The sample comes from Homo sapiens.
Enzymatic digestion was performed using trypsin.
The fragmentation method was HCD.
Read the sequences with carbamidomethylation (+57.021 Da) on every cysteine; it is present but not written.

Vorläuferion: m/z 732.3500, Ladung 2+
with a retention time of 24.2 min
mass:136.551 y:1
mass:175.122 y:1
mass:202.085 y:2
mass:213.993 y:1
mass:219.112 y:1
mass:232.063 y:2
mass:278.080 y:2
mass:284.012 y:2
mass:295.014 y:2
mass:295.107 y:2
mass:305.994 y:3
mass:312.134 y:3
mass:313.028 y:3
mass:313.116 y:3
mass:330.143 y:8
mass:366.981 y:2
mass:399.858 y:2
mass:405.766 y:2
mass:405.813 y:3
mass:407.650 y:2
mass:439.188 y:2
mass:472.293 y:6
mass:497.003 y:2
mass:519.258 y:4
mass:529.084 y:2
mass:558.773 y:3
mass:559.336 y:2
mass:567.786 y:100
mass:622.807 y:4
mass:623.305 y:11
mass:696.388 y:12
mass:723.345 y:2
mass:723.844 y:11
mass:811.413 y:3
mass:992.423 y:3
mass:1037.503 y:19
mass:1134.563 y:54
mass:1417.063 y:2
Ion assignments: {"175.122": "y1 +R", "472.293": "y4 +PIS", "559.336": "y5 +S", "696.388": "y6 +H", "811.413": "y7 +D", "1037.503": "y9 +PE", "519.258": "y9++", "1134.563": "y10 +P", "567.786": "y10++", "202.085": "b2 +NS", "330.143": "b3 +Q", "992.423": "b9", "558.773": "y10-H2O++", "622.807": "y11-H2O++", "623.305": "y11-NH3++", "312.134": "b3-H2O", "313.116": "b3-NH3", "723.345": "p-H2O++", "723.844": "p-NH3++", "439.188": "internal-PPED"}
Rank 1: NSQPPEDHSPISR (prob. 99%)
Chemical formula: C60H94N20O23
Theoretical neutral mass: 1462.6801 Da
Precursor mass error: +3.7 ppm
Cleavages seen: 8 of 12
Protein's organism: Homo sapiens
Neutral mass: 1462.685 Da
Residues whose order the peaks leave open: N1-S2, P5-E6, P10-S12